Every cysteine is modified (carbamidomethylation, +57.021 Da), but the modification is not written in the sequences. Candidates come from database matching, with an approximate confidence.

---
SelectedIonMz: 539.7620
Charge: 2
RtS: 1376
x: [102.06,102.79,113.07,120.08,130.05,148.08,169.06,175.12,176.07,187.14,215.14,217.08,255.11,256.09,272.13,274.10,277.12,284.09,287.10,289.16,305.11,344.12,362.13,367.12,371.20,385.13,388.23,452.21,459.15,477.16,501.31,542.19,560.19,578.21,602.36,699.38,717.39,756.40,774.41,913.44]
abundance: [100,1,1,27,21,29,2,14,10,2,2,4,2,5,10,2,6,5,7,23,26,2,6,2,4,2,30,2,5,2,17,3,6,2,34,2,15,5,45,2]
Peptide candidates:
1. (+27.99)-FEGDTLVNR, 0.75
Fragment matches: y1 175.12 | y2 289.16 | y3 388.23 | y4 501.31 | y5 602.36 | y6 717.39 | y7 774.41 | b1 176.07 | b2 305.11 | b3 362.13 | b4 477.16 | b5 578.21 | y2-17 272.13 | y3-17 371.20 | y6-18 699.38 | y7-18 756.40 | b2-18 287.10 | b3-18 344.12 | b4-18 459.15 | b5-18 560.19 | a1 148.08 | a2 277.12 | internal TL-28 187.14 | internal TL 215.14 | internal DT 217.08 | internal GDT-18 256.09 | internal GDT 274.10 | imm. E 102.06 | imm. F 120.08

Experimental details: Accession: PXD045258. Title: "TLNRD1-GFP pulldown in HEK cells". The analysed material came from Homo sapiens. Experimental condition: strain: HEK293T; material: cell lysate; genotype: transient expression of GFP; treatment: GFP bait (control); medium: DMEM with 10% fetal bovine serum; extract: GFP-Trap pulldown. Proteolysis: trypsin. The fragmentation method was HCD, and the measurements were made on Orbitrap Fusion Lumos.